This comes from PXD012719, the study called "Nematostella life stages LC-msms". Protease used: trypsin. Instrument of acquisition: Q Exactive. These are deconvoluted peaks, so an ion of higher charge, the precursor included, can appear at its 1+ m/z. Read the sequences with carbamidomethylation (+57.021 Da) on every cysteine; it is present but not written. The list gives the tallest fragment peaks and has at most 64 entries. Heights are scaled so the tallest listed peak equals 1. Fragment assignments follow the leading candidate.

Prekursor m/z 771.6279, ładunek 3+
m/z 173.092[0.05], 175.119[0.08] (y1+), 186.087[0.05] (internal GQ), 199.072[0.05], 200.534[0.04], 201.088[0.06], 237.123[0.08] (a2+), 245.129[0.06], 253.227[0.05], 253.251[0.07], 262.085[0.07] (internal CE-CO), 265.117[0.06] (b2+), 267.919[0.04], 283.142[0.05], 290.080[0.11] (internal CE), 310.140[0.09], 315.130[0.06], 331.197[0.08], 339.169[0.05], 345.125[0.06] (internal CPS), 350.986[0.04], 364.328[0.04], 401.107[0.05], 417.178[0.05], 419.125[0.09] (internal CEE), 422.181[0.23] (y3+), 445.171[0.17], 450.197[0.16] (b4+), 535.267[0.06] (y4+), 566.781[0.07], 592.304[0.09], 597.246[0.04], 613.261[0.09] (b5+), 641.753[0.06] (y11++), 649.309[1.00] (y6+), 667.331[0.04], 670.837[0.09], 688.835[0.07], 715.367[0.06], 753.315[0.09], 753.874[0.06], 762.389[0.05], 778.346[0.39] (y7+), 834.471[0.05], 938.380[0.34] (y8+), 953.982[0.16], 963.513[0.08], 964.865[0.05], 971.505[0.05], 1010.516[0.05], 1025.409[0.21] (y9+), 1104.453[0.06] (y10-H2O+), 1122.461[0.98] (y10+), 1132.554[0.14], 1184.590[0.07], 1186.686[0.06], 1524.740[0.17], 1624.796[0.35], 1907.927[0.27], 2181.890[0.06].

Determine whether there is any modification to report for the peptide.
None.

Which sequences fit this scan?
YTGQYCEECPSCEGGICSR
Confidence: 99%

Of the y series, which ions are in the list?
y1, y3, y4, y6, y7, y8, y9, y10 and y11.

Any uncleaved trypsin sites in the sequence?
None were missed.

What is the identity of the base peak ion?
Ion y6+ is the peak at m/z 649.309: the last 6 residues (GGICSR), charge 1+.